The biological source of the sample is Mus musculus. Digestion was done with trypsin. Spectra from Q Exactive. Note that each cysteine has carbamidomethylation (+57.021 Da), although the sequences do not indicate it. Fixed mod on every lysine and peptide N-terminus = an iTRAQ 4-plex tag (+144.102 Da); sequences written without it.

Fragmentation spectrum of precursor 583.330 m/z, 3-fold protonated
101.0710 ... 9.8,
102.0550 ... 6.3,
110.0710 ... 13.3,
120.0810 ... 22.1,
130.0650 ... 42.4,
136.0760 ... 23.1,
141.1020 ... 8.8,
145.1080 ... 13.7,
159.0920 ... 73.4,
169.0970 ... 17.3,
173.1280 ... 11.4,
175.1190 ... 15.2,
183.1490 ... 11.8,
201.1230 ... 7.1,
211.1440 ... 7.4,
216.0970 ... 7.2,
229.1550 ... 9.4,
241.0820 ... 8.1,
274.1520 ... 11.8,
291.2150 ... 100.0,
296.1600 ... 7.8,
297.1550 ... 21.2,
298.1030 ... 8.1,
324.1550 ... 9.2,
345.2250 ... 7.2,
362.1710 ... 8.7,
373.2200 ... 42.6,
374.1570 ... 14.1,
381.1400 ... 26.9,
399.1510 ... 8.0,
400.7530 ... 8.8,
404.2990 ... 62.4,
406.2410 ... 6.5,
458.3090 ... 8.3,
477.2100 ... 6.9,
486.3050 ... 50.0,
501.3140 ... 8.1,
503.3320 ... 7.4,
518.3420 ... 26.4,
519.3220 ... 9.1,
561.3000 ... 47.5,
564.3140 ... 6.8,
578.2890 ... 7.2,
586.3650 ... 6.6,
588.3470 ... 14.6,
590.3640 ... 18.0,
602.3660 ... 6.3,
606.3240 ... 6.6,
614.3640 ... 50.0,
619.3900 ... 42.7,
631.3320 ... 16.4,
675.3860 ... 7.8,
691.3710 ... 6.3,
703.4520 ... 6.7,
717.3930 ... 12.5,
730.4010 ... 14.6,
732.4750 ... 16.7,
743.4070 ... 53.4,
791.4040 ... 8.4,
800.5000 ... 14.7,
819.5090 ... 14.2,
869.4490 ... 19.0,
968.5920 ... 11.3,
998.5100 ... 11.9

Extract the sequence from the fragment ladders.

Precursor neutral mass is 1746.968 Da (m/z 583.330, charge state 3+).

y series read C-terminus first; origin at water plus a proton (19.018):
y1 291.2150: +272.1972 = K(+144.10)
y2 404.2990: +113.0840 = L/I
y3 518.3420: +114.0430 = N
y4 619.3900: +101.0480 = T
y5 732.4750: +113.0850 = L/I
y6 819.5090: +87.0340 = S
Between the last y ion and the whole peptide (MH+): 928.47 = a gap of unknown composition

The b series is read from the N-terminus and starts from a proton (1.007):
b1 274.1520: +273.1447 = E with the terminal +144.10
b2 373.2200: +99.0680 = V
b3 486.3050: +113.0850 = L/I
b4 614.3640: +128.0590 = Q
b5 743.4070: +129.0430 = E

Given the precursor mass, the b ion at 743.4070 and the y ion at 819.5090 break bonds that are 186.07 apart: W

Assigned peptide EVIQEWSLTNIK, theoretical mass 1746.976 Da. These steps cannot tell L from I.

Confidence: 99%
Peak identities:
101.0710,imm(Q)
102.0550,imm(E)
145.1080,tag ion
159.0920,imm(W)
173.1280,internal SL-CO
201.1230,internal SL
216.0970,internal TN
274.1520,b1
291.2150,y1
345.2250,a2
373.2200,b2
404.2990,y2
458.3090,a3
486.3050,b3
501.3140,y3-NH3
518.3420,y3
586.3650,a4
602.3660,y4-NH3
614.3640,b4
619.3900,y4
732.4750,y5
743.4070,b5
819.5090,y6
998.5100,b7-H2O